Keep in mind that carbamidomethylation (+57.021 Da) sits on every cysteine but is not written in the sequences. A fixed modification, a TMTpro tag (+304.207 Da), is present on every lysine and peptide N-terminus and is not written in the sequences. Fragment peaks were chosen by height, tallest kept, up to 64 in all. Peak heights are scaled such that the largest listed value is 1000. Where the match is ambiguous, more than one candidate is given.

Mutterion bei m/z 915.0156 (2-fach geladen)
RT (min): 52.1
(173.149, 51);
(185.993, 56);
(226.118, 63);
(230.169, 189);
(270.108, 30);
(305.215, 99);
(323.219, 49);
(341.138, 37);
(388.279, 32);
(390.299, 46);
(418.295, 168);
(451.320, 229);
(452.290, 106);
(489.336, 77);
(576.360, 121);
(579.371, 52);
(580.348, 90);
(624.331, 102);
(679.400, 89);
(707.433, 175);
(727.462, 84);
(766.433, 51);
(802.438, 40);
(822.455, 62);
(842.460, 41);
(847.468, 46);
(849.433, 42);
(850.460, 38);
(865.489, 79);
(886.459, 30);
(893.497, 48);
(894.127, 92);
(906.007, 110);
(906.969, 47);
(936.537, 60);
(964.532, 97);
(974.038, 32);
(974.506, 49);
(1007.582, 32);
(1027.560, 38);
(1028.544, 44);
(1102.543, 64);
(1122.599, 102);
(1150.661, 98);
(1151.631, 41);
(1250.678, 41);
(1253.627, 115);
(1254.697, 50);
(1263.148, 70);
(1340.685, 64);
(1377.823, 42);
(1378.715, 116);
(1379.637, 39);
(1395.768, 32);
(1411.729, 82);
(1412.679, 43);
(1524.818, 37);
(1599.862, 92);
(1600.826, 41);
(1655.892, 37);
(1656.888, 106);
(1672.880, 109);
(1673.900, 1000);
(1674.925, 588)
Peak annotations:
intact tag: 305.22
y1: 451.32
b1: 452.29
y2: 579.37
b2: 580.35
b3: 679.40
y4: 707.43
b4: 766.43
y5: 822.46
b5: 865.49
y6: 893.50
precursor-H2O²⁺: 906.01
b6: 936.54
y7: 964.53
b7: 1007.58
b8: 1122.60
y9: 1150.66
b10: 1250.68
b11: 1378.72
Possible peptides: {"FQVSVAADGAQK": 0.99}
Calculated mass: 1828.0340 Da | Error: -9.5 ppm | Intensity explained: 29% | Protein: Serine/threonine-protein kinase WNK1 (WNK1, Q9H4A3) | Position in protein: 1860-1871 | Species: Homo sapiens | Measured neutral mass: 1828.017 Da | Order not shown by the fragments: G9-A10

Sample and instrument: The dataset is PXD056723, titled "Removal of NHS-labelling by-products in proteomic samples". The study covers Homo sapiens and Bos taurus. Recorded for this sample: strain: Expi293; material: cell line tryptic peptides; treatment: Tris quench. The peptides come from proteins digested with trypsin. Measured on Orbitrap Ascend (HCD).